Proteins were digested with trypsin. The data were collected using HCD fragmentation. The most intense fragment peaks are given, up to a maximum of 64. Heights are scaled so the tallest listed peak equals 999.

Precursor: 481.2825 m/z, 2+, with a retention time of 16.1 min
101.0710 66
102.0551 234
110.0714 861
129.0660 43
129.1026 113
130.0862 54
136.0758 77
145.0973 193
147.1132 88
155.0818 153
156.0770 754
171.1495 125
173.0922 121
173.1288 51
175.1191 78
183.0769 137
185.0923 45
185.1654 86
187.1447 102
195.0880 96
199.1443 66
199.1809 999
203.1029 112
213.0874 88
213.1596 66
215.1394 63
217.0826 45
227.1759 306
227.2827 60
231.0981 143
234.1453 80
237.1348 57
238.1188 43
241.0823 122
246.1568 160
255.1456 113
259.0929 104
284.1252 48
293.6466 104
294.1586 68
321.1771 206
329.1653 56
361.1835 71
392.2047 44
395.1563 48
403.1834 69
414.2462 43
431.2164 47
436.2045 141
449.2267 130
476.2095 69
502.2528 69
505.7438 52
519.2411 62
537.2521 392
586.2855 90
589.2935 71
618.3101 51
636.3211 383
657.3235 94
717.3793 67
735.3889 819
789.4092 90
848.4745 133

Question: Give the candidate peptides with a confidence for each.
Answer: IIVVTDSSK
Probability: 0.99
Not ruled out: nothing close

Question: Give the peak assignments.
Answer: 147.1132 = y1, 234.1453 = y2, 321.1771 = y3, 436.2045 = y4, 537.2521 = y5, 636.3211 = y6, 735.3889 = y7, 848.4745 = y8, 227.1759 = b2, 129.1026 = y1-H2O, 130.0862 = y1-NH3, 519.2411 = y5-H2O, 618.3101 = y6-H2O, 717.3793 = y7-H2O, 199.1809 = a2, 403.1834 = VTDS internal

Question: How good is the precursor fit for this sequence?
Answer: theoretical_mz=481.2819; error=+1.3 ppm.

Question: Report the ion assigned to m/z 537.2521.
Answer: Peak m/z 537.2521 -> y5: the last 5 residues (TDSSK), charge 1+.

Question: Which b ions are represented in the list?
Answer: b2.

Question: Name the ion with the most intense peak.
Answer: The peak at m/z 199.1809 is a2: the first 2 residues (II), charge 1+, minus CO.